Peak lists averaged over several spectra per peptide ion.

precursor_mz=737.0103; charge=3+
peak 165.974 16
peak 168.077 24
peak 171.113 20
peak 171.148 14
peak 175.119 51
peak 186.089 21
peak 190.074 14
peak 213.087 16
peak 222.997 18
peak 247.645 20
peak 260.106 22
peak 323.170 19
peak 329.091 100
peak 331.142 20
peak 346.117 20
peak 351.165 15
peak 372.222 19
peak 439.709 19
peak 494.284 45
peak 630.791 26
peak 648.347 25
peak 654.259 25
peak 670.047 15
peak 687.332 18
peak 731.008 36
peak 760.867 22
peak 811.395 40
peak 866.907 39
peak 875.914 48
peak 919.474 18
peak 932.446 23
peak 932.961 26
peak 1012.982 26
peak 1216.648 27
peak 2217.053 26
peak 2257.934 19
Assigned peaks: y1 +R at 175.12, y3 +YR at 494.28, y3^2 at 247.65, y6 +AMD at 811.40, y11^2 at 630.79, y12^2 +I at 687.33, y13^2 +F at 760.87, y15^2 +ET at 875.91, y16^2 +I at 932.45, b2 +QG at 186.09, b3 +C[Carbamidomethyl] at 346.12, y15-H2O^2 at 866.91, b2-H2O at 168.08, b3-NH3 at 329.09, p-H2O^3 at 731.01, internal-GC[Carbamidomethyl]I at 331.14, y16^2 M+1 at 932.96
Proposed sequence: QGC[Carbamidomethyl]IETFISGTGFAMDYRR
Match confidence: 99%
Monoisotopic mass: 2208.0092 Da
Share of listed intensity explained: 61%
Backbone bonds with an ion: 9 of 18

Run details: The sample is from Escherichia coli. Peptides were fragmented with HCD.